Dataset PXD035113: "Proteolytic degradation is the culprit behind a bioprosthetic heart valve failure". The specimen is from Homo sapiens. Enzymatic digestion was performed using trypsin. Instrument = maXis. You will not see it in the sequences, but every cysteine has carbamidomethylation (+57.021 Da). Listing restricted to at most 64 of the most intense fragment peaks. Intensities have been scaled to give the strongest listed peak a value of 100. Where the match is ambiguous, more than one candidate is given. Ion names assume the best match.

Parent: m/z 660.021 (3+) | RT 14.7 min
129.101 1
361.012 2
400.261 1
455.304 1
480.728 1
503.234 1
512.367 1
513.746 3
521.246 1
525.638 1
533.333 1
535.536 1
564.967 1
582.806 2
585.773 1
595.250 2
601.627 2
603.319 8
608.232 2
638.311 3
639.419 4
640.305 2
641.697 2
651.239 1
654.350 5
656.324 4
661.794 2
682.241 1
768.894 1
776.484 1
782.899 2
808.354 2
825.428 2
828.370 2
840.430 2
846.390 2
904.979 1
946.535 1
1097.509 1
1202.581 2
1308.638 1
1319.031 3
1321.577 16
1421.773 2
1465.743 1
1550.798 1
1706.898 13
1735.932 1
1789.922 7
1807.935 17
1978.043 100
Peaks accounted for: {"y6": 639.42, "y7 +H": 776.48, "y12": 1421.77, "y13 +E": 1550.80, "y14++ +V": 825.43, "y15 +G": 1706.90, "y16 +T": 1807.94, "y16+++": 603.32, "b11": 1202.58, "y1-H2O": 129.10, "y16-H2O": 1789.92, "b12-NH3++": 661.79, "prec-NH3+++": 654.35, "prec": 1978.04}
Suggested sequence: GITGVEDKESWHGKPLPK (probable)
Modifications: none
Formula: C89H140N24O27
Bond coverage: 7 of 17
Protein: Transketolase (TKT, P29401)
Residues: 247-264
Species: Homo sapiens
Observed mass: 1977.041 Da
Order not fixed by the main ion series: G1-I2, D7-W11, G13-K18